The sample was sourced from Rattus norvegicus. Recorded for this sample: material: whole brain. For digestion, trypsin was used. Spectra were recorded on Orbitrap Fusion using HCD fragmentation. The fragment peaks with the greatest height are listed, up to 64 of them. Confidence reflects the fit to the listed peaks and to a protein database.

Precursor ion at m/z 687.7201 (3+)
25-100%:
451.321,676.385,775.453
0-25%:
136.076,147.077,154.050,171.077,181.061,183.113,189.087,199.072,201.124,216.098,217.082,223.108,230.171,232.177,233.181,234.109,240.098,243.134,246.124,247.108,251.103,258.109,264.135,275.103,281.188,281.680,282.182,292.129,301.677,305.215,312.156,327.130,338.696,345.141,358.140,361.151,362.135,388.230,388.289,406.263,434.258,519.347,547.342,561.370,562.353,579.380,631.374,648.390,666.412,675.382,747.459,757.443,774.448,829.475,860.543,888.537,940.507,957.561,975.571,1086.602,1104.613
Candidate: (+304.21)-ELEVLSEQYSQK(+304.21), 0.99
Molecular formula: C79[13C]14H151N17[15N]4O30
Calculated monoisotopic mass: 2060.1287 Da
Error: +4.7 ppm
Bond coverage: 11 of 11
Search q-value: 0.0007
From protein: Myosin phosphatase Rho-interacting protein (Mprip, Q9ERE6)
Location: 823-834
Organism: Rattus norvegicus
Fragment annotation: y1 +K(+304.21) 451.321; y2 +Q 579.380; y3 +S 666.412; y4 +Y 829.475; b1 +(+304.21)-E 434.258; b2 +L 547.342; b3 +E 676.385; b4 +V 775.453; b5 +L 888.537; b6 +S 975.571; b7 +E 1104.613; y2-H2O 561.370; y2-NH3 562.353; y2-NH3++ 281.680; y5-NH3 940.507; b4-H2O 757.443; b6-H2O 957.561; b7-H2O 1086.602; a1 406.263; a2 519.347; a3 648.390; a4 747.459; a5 860.543; int. LS-H2O 183.113; int. SE-CO 189.087; int. SE-H2O 199.072; int. LS 201.124; int. SQ 216.098; int. SE 217.082; int. YS-CO 223.108; int. EQ-H2O 240.098; int. LE 243.134; int. YS 251.103; int. EQ 258.109; int. QY-CO 264.135; int. QY 292.129; int. SEQ-H2O 327.130; int. SEQ 345.141; immonium Y 136.076; whole tag 305.215